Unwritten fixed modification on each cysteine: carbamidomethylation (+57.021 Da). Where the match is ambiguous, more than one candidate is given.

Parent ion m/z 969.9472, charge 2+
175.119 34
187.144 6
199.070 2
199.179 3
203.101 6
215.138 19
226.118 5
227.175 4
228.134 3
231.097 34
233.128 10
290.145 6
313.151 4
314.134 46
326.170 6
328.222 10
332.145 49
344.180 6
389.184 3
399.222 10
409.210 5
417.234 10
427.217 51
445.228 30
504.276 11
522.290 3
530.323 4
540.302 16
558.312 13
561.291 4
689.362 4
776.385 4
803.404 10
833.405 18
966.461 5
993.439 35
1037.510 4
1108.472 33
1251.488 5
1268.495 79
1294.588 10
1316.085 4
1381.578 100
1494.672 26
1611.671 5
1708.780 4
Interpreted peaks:
1381.578 → y12
1268.495 → y11
427.217 → b4-H2O
332.145 → b3
314.134 → b3-H2O
993.439 → y9
231.097 → b2
175.119 → y1
1108.472 → y10
445.228 → b4
1494.672 → y13
215.138 → TL internal
833.405 → y8
540.302 → b5-H2O
558.312 → b5
504.276 → y4
417.234 → a4
328.222 → TLI internal
326.170 → ETL-H2O internal
187.144 → TL-CO internal
203.101 → a2
344.180 → ETL internal
290.145 → y2
1708.780 → y15
776.385 → y7
227.175 → LI internal
199.179 → LI-CO internal
Ranked matches:
1. TETLILCDCGGSQTLDR: 99%
Mods: only the fixed ones | Molecular formula: C77H131N23O31S2 | Bond coverage: 12 of 16 | Taxon: Ruegeria pomeroyi | Measured neutral mass: 1937.880 Da | Order not fixed by the main ion series: T1-E2, G11-Q13, T14-L15

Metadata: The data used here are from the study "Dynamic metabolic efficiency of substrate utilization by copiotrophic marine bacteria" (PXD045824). The study's record names Alteromonas macleodii and Ruegeria pomeroyi DSS-3. Conditions of this sample: strain: DSS-3; material: cells; medium: acetate. The proteins had been digested by trypsin. What were the spectra measured on? Orbitrap Fusion.